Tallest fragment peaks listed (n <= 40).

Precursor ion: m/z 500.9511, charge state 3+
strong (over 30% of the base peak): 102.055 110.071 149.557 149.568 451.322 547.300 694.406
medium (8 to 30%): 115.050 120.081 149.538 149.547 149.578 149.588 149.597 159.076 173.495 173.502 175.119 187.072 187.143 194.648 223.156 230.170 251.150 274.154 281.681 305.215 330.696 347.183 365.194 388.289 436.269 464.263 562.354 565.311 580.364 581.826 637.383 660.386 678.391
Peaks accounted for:
mz,ion
451.322,y1
580.364,y2
637.383,y3
694.406,y4
251.150,b2
365.194,b3
464.263,b4
565.311,b5
678.391,b6
562.354,y2-H2O
281.681,y2-H2O²⁺
347.183,b3-H2O
547.300,b5-H2O
274.154,b5-H2O²⁺
660.386,b6-H2O
330.696,b6-H2O²⁺
223.156,a2
436.269,a4
115.050,int GG
159.076,int EG-CO
187.072,int EG
102.055,imm E
110.071,imm H
305.215,intact tag
Best candidate: HINVTIEGGEK[TMTpro]
Match confidence: 0.99
Mods: a TMTpro tag on K11
Formula: C59[13C]7H110N16[15N]2O21
Calculated mass: 1499.8268 Da
Error: +3.1 ppm
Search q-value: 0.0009
From protein: Multidrug resistance-associated protein 1 (Abcc1, O35379)
Location: 1309-1319
Organism: Mus musculus
Neutral mass: 1499.831 Da

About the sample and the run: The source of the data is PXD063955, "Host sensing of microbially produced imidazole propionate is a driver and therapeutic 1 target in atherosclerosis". The sample material stems from Mus musculus. Proteolysis was carried out with trypsin. Fragment spectra were generated by HCD and measured on Orbitrap Fusion.